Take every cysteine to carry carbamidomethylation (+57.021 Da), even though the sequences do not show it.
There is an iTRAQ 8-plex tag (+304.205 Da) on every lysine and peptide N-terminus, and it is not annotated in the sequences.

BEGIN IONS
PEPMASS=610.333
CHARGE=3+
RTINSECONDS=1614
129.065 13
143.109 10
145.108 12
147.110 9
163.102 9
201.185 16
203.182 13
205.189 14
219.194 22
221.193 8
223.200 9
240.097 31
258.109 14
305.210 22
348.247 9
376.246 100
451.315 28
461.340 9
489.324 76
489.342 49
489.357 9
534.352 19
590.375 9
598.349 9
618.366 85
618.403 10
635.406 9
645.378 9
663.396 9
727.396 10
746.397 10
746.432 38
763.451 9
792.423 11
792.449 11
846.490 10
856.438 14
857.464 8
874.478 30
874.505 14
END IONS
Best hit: ALEQQVEEM[+15.9949]K
Assignment confidence: 99%
Mods: oxidation on M9 | Chemical formula: C64[13C]14H133N19[15N]2O26S | Calculated mass: 1827.9862 Da | Intensity explained: 59% | Cleavages seen: 9 of 9 | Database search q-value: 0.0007 | Organism: Felis catus | Observed mass: 1827.977 Da
Fragment annotation: {"240.10": "internal EQ-H2O", "258.11": "internal EQ", "305.21": "whole tag", "376.25": "b1", "451.32": "y1", "461.34": "a2", "489.34": "b2", "534.35": "y2-CH4SO", "590.38": "a3", "598.35": "y2", "618.37": "b3", "663.40": "y3-CH4SO", "727.40": "y3", "746.43": "b4", "846.49": "a5", "856.44": "y4", "857.46": "b5-NH3", "874.51": "b5"}

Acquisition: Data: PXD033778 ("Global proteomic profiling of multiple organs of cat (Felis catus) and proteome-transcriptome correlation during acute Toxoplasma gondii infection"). The sample comes from Felis catus. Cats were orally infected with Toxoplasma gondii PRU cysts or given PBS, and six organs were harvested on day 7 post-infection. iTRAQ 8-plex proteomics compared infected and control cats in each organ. Conditions of this sample: time: 7 days post-infection. The digesting enzyme was trypsin. The mass spectrometer used for acquisition was TripleTOF 5600.